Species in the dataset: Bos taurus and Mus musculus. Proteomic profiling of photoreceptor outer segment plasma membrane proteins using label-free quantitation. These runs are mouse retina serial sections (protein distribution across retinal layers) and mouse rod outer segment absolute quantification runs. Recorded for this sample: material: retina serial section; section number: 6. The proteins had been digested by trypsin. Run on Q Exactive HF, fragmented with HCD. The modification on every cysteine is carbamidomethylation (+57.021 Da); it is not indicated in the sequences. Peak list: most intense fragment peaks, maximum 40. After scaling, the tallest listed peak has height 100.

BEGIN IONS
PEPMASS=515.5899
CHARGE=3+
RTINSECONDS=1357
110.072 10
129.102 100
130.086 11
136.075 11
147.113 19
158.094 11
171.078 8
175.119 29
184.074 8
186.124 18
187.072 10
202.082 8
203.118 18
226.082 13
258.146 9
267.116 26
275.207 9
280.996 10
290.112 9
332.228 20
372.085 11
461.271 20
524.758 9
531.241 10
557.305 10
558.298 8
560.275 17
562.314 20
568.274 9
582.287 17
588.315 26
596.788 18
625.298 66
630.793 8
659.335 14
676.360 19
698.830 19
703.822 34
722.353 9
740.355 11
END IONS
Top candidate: [Gln->pyro-Glu]-QNLKDTGENTEGKK (prob. 99%)
Elemental formula: C63H105N19O26 | Calculated mass: 1543.7478 Da | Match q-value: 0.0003 | Protein: S-arrestin (Sag, P20443) | Organism: Mus musculus | Residues the ladder does not order: Q1-N2, L3-D5, T6-G7
Peak assignments:
y1	147.113
y2	275.207
y3	332.228
y4	461.271
y5	562.314
y6	676.360
b2	226.082
b5	582.287
b7	740.355
y1-H2O	129.102
y1-NH3	130.086
y6-NH3	659.335
y10-NH3^2	531.241